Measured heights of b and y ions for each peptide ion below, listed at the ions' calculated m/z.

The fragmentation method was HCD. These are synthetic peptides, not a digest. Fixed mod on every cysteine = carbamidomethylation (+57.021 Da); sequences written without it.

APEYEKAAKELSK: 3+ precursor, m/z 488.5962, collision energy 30
picco 147.113: 1250 (y(1))
picco 169.097: 2083 (b(2))
picco 234.145: 833 (y(2))
picco 298.140: 833 (b(3))
picco 338.205: 417 (y(6) 2+)
picco 373.724: 833 (y(7) 2+)
picco 437.771: 833 (y(8) 2+)
picco 476.271: 1250 (y(4))
picco 502.293: 1250 (y(9) 2+)
picco 583.824: 6251 (y(10) 2+)
picco 604.366: 1250 (y(5))
picco 648.346: 9999 (y(11) 2+)
picco 675.404: 1250 (y(6))
picco 696.872: 8748 (y(12) 2+)
picco 746.441: 2083 (y(7))

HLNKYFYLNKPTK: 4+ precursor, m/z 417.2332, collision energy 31
picco 147.113: 3874 (y(1))
picco 165.101: 125 (b(4) 3+)
picco 173.110: 1875 (y(3) 2+)
picco 237.158: 250 (y(4) 2+)
picco 247.148: 375 (b(4) 2+)
picco 248.160: 4126 (y(2))
picco 251.150: 5497 (b(2))
picco 294.179: 250 (y(5) 2+)
picco 328.679: 2250 (b(5) 2+)
picco 345.213: 9999 (y(3))
picco 350.721: 625 (y(6) 2+)
picco 365.193: 1125 (b(3))
picco 402.214: 1374 (b(6) 2+)
picco 432.253: 1625 (y(7) 2+)
picco 441.240: 125 (b(10) 3+)
picco 473.308: 1125 (y(4))
picco 483.745: 1500 (b(7) 2+)
picco 493.288: 1750 (b(4))
picco 505.787: 1500 (y(8) 2+)
picco 507.273: 125 (b(12) 3+)
picco 540.287: 500 (b(8) 2+)
picco 587.351: 2375 (y(5))
picco 597.309: 375 (b(9) 2+)
picco 656.352: 750 (b(5))
picco 700.435: 3125 (y(6))
picco 803.420: 750 (b(6))
picco 863.499: 1250 (y(7))
picco 966.483: 375 (b(7))
picco 1010.567: 250 (y(8))

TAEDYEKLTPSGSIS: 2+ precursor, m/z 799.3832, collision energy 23
picco 173.092: 1700 (b(2))
picco 219.134: 1500 (y(2))
picco 302.135: 1000 (b(3))
picco 306.166: 200 (y(3))
picco 363.187: 300 (y(4))
picco 417.162: 1000 (b(4))
picco 450.219: 200 (y(5))
picco 526.251: 100 (b(9) 2+)
picco 547.272: 9999 (y(6))
picco 580.225: 700 (b(5))
picco 618.293: 200 (b(11) 2+)
picco 646.804: 600 (b(12) 2+)
picco 648.320: 1800 (y(7))
picco 690.320: 3701 (b(13) 2+)
picco 709.268: 900 (b(6))
picco 713.341: 400 (y(13) 2+)
picco 746.862: 1200 (b(14) 2+)
picco 761.404: 300 (y(8))
picco 837.362: 400 (b(7))
picco 889.499: 700 (y(9))
picco 950.447: 1500 (b(8))
picco 1018.542: 900 (y(10))
picco 1051.494: 7001 (b(9))
picco 1148.547: 100 (b(10))
picco 1181.605: 500 (y(11))
picco 1235.579: 400 (b(11))
picco 1292.600: 300 (b(12))
picco 1296.632: 600 (y(12))
picco 1379.633: 1500 (b(13))
picco 1425.674: 400 (y(13))

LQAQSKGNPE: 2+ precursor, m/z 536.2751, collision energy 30
picco 148.060: 1200 (y(1))
picco 242.150: 6498 (b(2))
picco 245.113: 7499 (y(2))
picco 313.187: 1600 (b(3))
picco 462.749: 400 (b(9) 2+)
picco 479.733: 600 (y(9) 2+)
picco 544.273: 600 (y(5))
picco 631.305: 2199 (y(6))
picco 713.394: 400 (b(7))
picco 759.363: 1300 (y(7))
picco 827.437: 2900 (b(8))
picco 830.400: 9999 (y(8))
picco 924.490: 700 (b(9))

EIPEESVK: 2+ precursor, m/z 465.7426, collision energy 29
picco 147.113: 600 (y(1))
picco 243.134: 700 (b(2))
picco 246.181: 100 (y(2))
picco 333.213: 400 (y(3))
picco 344.679: 9999 (y(6) 2+)
picco 462.256: 900 (y(4))
picco 591.298: 1200 (y(5))
picco 688.351: 7299 (y(6))

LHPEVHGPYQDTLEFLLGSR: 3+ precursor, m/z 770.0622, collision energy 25
picco 251.150: 1999 (b(2))
picco 319.172: 100 (y(3))
picco 432.257: 100 (y(4))
picco 687.826: 100 (b(12) 2+)
picco 692.409: 100 (y(6))
picco 769.896: 2800 (y(13) 2+)
picco 770.394: 9999 (b(7))
picco 798.407: 200 (y(14) 2+)
picco 808.889: 200 (b(14) 2+)
picco 821.452: 300 (y(7))
picco 866.936: 100 (y(15) 2+)
picco 867.447: 100 (b(8))
picco 882.423: 100 (b(15) 2+)
picco 916.471: 200 (y(16) 2+)
picco 934.536: 100 (y(8))
picco 938.965: 100 (b(16) 2+)
picco 995.507: 100 (b(17) 2+)
picco 1029.518: 5400 (y(18) 2+)
picco 1030.510: 500 (b(9))

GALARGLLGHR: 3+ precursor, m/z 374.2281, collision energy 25
picco 129.066: 800 (b(2))
picco 175.119: 500 (y(1))
picco 185.103: 200 (y(3) 2+)
picco 241.645: 400 (y(4) 2+)
picco 242.150: 200 (b(3))
picco 312.178: 200 (y(2))
picco 369.199: 1899 (y(3))
picco 404.749: 300 (y(7) 2+)
picco 440.267: 5000 (y(8) 2+)
picco 482.283: 800 (y(4))
picco 496.809: 9999 (y(9) 2+)
picco 526.310: 200 (b(6))
picco 532.328: 200 (y(10) 2+)
picco 639.394: 800 (b(7))
picco 652.389: 200 (y(6))

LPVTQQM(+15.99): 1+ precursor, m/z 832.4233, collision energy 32
picco 166.053: 4699 (y(1))
picco 211.144: 5600 (b(2))
picco 294.112: 9999 (y(2))
picco 310.213: 3000 (b(3))
picco 411.260: 4099 (b(4))
picco 422.170: 1800 (y(3))
picco 523.218: 4299 (y(4))
picco 539.319: 6201 (b(5))
picco 622.286: 800 (y(5))
picco 667.377: 4399 (b(6))
picco 719.339: 4299 (y(6))

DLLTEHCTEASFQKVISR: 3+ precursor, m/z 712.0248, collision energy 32
picco 175.119: 1400 (y(1))
picco 229.118: 7597 (b(2))
picco 262.151: 800 (y(2))
picco 301.703: 700 (y(5) 2+)
picco 342.202: 1500 (b(3))
picco 375.235: 3200 (y(3))
picco 439.266: 600 (y(7) 2+)
picco 474.303: 6098 (y(4))
picco 482.782: 900 (y(8) 2+)
picco 518.301: 600 (y(9) 2+)
picco 602.398: 6801 (y(5))
picco 633.346: 600 (y(11) 2+)
picco 713.361: 3401 (y(12) 2+)
picco 730.457: 4299 (y(6))
picco 781.891: 7699 (y(13) 2+)
picco 846.412: 3000 (y(14) 2+)
picco 877.525: 2400 (y(7))
picco 896.936: 9999 (y(15) 2+)
picco 953.478: 5400 (y(16) 2+)
picco 964.557: 2800 (y(8))
picco 970.430: 600 (b(8))
picco 1035.595: 2199 (y(9))
picco 1099.472: 1500 (b(9))
picco 1164.637: 900 (y(10))
picco 1170.510: 1600 (b(10))
picco 1257.542: 1600 (b(11))
picco 1265.685: 3200 (y(11))
picco 1425.715: 2099 (y(12))

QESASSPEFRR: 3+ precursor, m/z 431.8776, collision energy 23
picco 175.119: 200 (y(1))
picco 239.648: 700 (y(3) 2+)
picco 258.108: 500 (b(2))
picco 352.696: 1000 (y(5) 2+)
picco 396.212: 2300 (y(6) 2+)
picco 439.728: 9398 (y(7) 2+)
picco 475.246: 3501 (y(8) 2+)
picco 518.762: 9999 (y(9) 2+)
picco 583.283: 1100 (y(10) 2+)

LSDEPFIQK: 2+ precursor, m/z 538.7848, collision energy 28
picco 147.113: 700 (y(1))
picco 201.123: 3501 (b(2))
picco 275.171: 1600 (y(2))
picco 316.150: 1400 (b(3))
picco 316.692: 300 (y(5) 2+)
picco 388.255: 1000 (y(3))
picco 445.193: 800 (b(4))
picco 482.243: 200 (y(8) 2+)
picco 535.324: 500 (y(4))
picco 632.377: 8700 (y(5))
picco 689.314: 700 (b(6))
picco 761.419: 2199 (y(6))
picco 802.398: 200 (b(7))
picco 876.446: 8500 (y(7))
picco 930.457: 100 (b(8))
picco 963.478: 9999 (y(8))

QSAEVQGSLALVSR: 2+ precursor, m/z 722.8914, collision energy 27
picco 175.119: 921 (y(1))
picco 216.098: 1842 (b(2))
picco 262.151: 2632 (y(2))
picco 287.135: 1184 (b(3))
picco 361.219: 1842 (y(3))
picco 416.178: 2368 (b(4))
picco 465.772: 395 (y(9) 2+)
picco 474.303: 1184 (y(4))
picco 515.246: 1448 (b(5))
picco 545.341: 1448 (y(5))
picco 643.305: 526 (b(6))
picco 658.425: 1184 (y(6))
picco 700.326: 526 (b(7))
picco 745.457: 1448 (y(7))
picco 802.478: 8554 (y(8))
picco 930.537: 9999 (y(9))
picco 1029.605: 4211 (y(10))
picco 1084.563: 526 (b(11))
picco 1158.648: 2236 (y(11))
picco 1229.685: 1842 (y(12))
picco 1316.717: 395 (y(13))